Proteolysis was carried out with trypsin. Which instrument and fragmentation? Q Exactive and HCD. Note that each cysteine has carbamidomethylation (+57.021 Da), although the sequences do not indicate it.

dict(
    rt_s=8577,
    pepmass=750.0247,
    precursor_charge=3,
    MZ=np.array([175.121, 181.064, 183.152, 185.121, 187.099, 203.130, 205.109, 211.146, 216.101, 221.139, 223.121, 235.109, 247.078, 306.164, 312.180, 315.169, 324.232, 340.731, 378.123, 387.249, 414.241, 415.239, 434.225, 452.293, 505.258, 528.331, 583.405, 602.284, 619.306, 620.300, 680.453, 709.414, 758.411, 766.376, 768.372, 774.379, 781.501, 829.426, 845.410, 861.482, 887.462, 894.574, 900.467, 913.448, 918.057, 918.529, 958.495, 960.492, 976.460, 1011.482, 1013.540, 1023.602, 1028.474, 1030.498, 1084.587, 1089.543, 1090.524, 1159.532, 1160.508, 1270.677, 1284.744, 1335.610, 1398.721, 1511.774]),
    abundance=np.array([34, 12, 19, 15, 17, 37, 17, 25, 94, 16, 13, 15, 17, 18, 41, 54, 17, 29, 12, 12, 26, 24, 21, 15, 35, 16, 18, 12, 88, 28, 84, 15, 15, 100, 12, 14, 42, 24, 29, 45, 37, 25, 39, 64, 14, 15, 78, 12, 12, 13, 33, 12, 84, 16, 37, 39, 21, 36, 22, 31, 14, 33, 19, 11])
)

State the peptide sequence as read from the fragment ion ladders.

Precursor m/z 750.0247 at 3+ works out to 2247.052 Da neutral mass.

Reading the y ions from the C-terminus, with water plus a proton (19.018) as the start:
y1 175.121: +156.103 = R
y2 306.164: +131.043 = M
y3 434.225: +128.061 = Q
y4 505.258: +71.033 = A
y5 619.306: +114.048 = N
y6 766.376: +147.070 = F
y7 913.448: +147.072 = F
y8 1028.474: +115.026 = D
MH+ - last y ion: 1219.59 = a gap (residues unknown)

b ions, from the N-terminus, starting at a proton (1.007):
b2 211.146: +210.139 = maybe L/I + P; order not shown
b4 415.239: +204.093 = maybe F + G; order not shown
b5 528.331: +113.092 = L/I
b7 758.411: +230.080 = maybe E + T; order not shown
b8 887.462: +129.051 = E
b9 958.495: +71.033 = A
b10 1089.543: +131.048 = M
b12 1335.610: +246.067 = maybe D + M; order not shown

The complement of y 1028.474 lies 131.05 from b 1089.543: M

Reading, N- to C-terminus: (210.139 Da)(204.093 Da)L(230.080 Da)EAMMDFFNAQMR (unresolved stretches are given as masses). L is written for L/I.

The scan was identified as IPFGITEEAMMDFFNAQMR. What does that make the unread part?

210.139: IP, 210.137 by calculation
204.093: FG, 204.090 by calculation
230.080: TE, 230.090 by calculation
The whole peptide comes to 2247.016 Da, against 2247.052 measured.

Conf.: confident
Peak assignments: [(175.121, "y1"), (183.152, "a2"), (211.146, "b2"), (306.164, "y2"), (378.123, "int(MMD)"), (415.239, "b4"), (434.225, "y3"), (505.258, "y4"), (528.331, "b5"), (602.284, "y5-NH3"), (619.306, "y5"), (758.411, "b7"), (766.376, "y6"), (887.462, "b8"), (913.448, "y7"), (958.495, "b9"), (1028.474, "y8"), (1089.543, "b10"), (1335.610, "b12")]